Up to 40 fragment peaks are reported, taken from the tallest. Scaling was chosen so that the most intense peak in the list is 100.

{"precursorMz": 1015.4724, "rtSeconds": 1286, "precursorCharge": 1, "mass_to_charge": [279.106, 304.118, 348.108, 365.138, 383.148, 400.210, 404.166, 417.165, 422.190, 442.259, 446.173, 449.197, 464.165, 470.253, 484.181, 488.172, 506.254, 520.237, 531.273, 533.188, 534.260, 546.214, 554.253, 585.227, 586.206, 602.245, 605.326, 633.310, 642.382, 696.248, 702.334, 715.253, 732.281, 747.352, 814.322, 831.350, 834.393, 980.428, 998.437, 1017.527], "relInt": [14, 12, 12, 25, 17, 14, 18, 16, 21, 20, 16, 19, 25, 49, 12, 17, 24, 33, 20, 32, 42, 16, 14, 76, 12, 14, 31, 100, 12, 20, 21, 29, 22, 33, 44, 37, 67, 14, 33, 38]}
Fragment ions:
m/z 383.148: y3
m/z 546.214: y4
m/z 732.281: y6
m/z 831.350: y7
m/z 470.253: b5
m/z 633.310: b6
m/z 747.352: b7
m/z 834.393: b8
m/z 365.138: y3-H2O
m/z 585.227: y5-H2O
m/z 586.206: y5-NH3
m/z 715.253: y6-NH3
m/z 814.322: y7-NH3
m/z 442.259: a5
m/z 605.326: a6
m/z 998.437: prec-NH3
m/z 449.197: internal-VEGY
m/z 464.165: internal-EGYN
Suggested sequence: AIVEGYNSY (prob. 99%)
Formula: C46H66N10O16
Backbone bonds with an ion: 6 of 8
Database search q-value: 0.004
Protein match: DNA-(apurinic or apyrimidinic site) endonuclease 2 (APEX2, Q9UBZ4)
Position in protein: 61-69
Organism: Homo sapiens
Measured neutral mass: 1014.465 Da

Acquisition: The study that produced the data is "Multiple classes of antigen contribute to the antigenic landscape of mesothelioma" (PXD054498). The sample material stems from Homo sapiens. Sample conditions: material: pleural effusion cells; clinical group: epithelioid malignant pleural mesothelioma; extract: HLA class I peptides (W6/32 immunoprecipitation). There was no protease digestion in this experiment. For these measurements the instrument was Bruker Daltonics timsTOF series.